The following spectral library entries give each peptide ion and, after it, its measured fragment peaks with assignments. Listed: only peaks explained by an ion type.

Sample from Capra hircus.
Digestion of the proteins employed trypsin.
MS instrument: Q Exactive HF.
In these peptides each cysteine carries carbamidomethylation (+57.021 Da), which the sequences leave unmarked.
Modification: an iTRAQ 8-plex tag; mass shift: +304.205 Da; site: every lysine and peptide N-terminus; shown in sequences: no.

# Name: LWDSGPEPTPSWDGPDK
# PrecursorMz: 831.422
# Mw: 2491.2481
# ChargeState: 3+
Peak m/z,relative abundance,Ion
159.091,1.000,immonium W
171.112,0.289,internal-PT-CO
199.108,0.333,internal-PT
227.103,0.220,internal-PE
305.212,0.215,cleaved tag
418.292,0.874,b1
451.315,0.706,y1
604.377,0.213,b2
663.388,0.274,y3
719.399,0.765,b3
720.413,0.936,y4
835.453,0.468,y5
863.461,0.424,b5
1089.540,0.436,b7
1090.564,0.191,y7-H2O
1205.594,0.207,y8
Conf.: almost certain, 99%

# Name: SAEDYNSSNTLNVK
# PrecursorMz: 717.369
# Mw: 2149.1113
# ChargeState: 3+
Peak m/z,relative abundance,Ion
102.055,0.037,immonium E
136.076,0.614,immonium Y
198.088,0.059,internal-NT-H2O
202.082,0.077,internal-NS
216.099,0.111,internal-NT
278.114,0.032,internal-YN
392.239,0.196,b1
435.284,0.028,a2
445.270,0.047,b2-H2O
451.313,0.620,y1
463.278,0.135,b2
550.382,0.258,y2
564.325,0.064,a3
592.319,0.223,b3
647.405,0.070,y3-NH3
664.424,0.325,y3
689.325,0.048,b4-H2O
707.348,1.000,b4
777.513,0.113,y4
852.410,0.032,b5-H2O
870.409,0.358,b5
966.429,0.032,b6-H2O
984.455,0.244,b6
1043.495,0.029,a7
1053.477,0.076,b7-H2O
1071.497,0.099,b7
1140.507,0.049,b8-H2O
1158.518,0.070,b8
1272.560,0.047,b9
Conf.: highly likely, 90%